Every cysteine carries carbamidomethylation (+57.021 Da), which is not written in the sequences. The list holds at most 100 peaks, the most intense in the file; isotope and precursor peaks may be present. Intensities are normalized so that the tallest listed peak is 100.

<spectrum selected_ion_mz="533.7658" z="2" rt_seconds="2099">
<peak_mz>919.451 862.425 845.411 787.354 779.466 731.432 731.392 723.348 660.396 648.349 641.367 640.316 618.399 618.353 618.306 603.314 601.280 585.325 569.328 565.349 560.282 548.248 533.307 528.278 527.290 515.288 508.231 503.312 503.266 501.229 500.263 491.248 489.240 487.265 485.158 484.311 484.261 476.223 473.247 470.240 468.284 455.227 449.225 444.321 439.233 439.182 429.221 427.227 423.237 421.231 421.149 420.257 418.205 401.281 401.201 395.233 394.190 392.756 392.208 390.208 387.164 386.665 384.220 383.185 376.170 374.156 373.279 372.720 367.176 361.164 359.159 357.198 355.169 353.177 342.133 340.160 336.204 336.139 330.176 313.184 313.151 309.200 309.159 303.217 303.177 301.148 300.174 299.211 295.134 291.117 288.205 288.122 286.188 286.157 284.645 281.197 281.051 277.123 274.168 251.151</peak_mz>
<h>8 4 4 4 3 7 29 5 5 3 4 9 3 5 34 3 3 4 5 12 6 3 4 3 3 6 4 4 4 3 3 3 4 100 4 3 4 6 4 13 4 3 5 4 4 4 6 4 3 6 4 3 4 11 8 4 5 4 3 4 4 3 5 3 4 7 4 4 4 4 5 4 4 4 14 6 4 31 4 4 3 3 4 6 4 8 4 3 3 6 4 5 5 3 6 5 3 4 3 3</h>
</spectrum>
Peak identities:
286.157: y2-17
303.177: y2
313.151: PSQ internal
336.139: b3
357.198: y6-18^2
390.208: y3
421.231: a4
429.221: LMPS internal
449.225: b4
470.240: y4-17
487.265: y4
601.280: y5-17
618.306: y5
731.392: y6
845.411: y7-17
862.425: y7
919.451: y8
Candidates, best first:
1. FGMLMPSQR | 99%
Molecular formula: C46H75N13O12S2; Precursor error: +6.6 ppm; Intensity explained: 41%; Backbone bonds with an ion: 7 of 8; Measured neutral mass: 1065.517 Da

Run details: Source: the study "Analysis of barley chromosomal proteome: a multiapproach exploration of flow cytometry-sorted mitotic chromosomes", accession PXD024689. The sample derives from Hordeum vulgare. The sample: strain: Morex. Protein digestion was performed with trypsin. For these measurements the instrument was maXis.